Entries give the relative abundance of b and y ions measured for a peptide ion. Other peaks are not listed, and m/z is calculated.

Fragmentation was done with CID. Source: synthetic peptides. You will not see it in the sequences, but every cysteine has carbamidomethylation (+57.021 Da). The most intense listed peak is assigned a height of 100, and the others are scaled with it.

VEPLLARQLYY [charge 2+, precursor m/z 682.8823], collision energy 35
<peaks>
229.118 2 b2+,
345.145 18 y2+,
454.272 3 b8++,
510.814 18 b9++,
552.339 4 b5+,
568.827 77 y9++,
586.287 2 y4+,
592.345 100 b10++,
623.376 3 b6+,
742.388 4 y5+,
779.477 4 b7+,
813.425 8 y6+,
907.536 5 b8+,
926.509 4 y7+,
1020.620 36 b9+,
1136.646 7 y9+,
1183.683 4 b10+
</peaks>

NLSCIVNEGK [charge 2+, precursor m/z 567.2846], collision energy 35
<peaks>
204.134 3 y2+,
228.134 22 b2+,
315.166 6 b3+,
333.177 3 y3+,
410.205 1 y7++,
447.220 18 y4+,
453.721 5 y8++,
475.197 2 b4+,
510.263 7 y9++,
546.288 16 y5+,
588.281 5 b5+,
659.372 11 y6+,
687.349 9 b6+,
801.392 3 b7+,
819.403 27 y7+,
906.435 100 y8+,
930.435 4 b8+,
987.456 1 b9+
</peaks>

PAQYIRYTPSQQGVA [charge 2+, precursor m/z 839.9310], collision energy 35
<peaks>
297.156 3 b3+,
374.203 2 y4+,
460.219 3 b4+,
502.262 1 y5+,
573.303 4 b5+,
589.294 1 y6+,
653.333 4 b11++,
686.347 61 y7+,
691.857 1 y12++,
717.362 30 b12++,
729.404 11 b6+,
745.873 26 b13++,
755.886 3 y13++,
787.394 14 y8+,
791.405 3 y14++,
795.407 80 b14++,
892.468 10 b7+,
950.458 5 y9+,
993.515 100 b8+,
1090.568 1 b9+,
1106.559 9 y10+,
1177.600 6 b10+,
1219.643 5 y11+,
1305.659 11 b11+,
1382.706 3 y12+,
1433.717 1 b12+
</peaks>

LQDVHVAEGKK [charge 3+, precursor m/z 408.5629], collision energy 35
<peaks>
147.113 4 y1+,
242.150 22 b2+,
297.156 9 b5++,
316.192 6 y6++,
332.229 5 y3+,
346.690 8 b6++,
357.177 13 b3+,
382.208 7 b7++,
384.722 11 y7++,
434.256 25 y8++,
456.245 1 b4+,
461.272 6 y4+,
475.241 1 b9++,
491.769 100 y9++,
532.309 14 y5+,
539.288 10 b10++,
555.799 29 y10++,
593.304 7 b5+,
631.377 7 y6+,
692.373 1 b6+,
763.410 2 b7+,
768.436 1 y7+,
892.452 2 b8+,
949.474 1 b9+
</peaks>

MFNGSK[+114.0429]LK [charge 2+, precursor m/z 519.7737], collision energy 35
<peaks>
260.197 4 y2+,
279.116 29 b2+,
380.719 5 y6++,
390.179 1 b6++,
393.159 9 b3+,
446.721 2 b7++,
450.181 3 b4+,
454.253 17 y7++,
502.335 20 y3+,
537.213 1 b5+,
589.367 9 y4+,
646.388 31 y5+,
760.431 100 y6+,
779.350 3 b6+,
892.435 10 b7+,
907.500 14 y7+
</peaks>

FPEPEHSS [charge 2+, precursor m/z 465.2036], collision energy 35
<peaks>
193.082 5 y2+,
245.128 14 b2+,
330.141 6 y3+,
343.143 2 y6++,
369.166 19 b6++,
374.171 30 b3+,
391.669 100 y7++,
412.682 44 b7++,
459.183 4 y4+,
556.236 39 y5+,
600.266 3 b5+,
685.279 18 y6+,
737.325 15 b6+,
782.332 7 y7+
</peaks>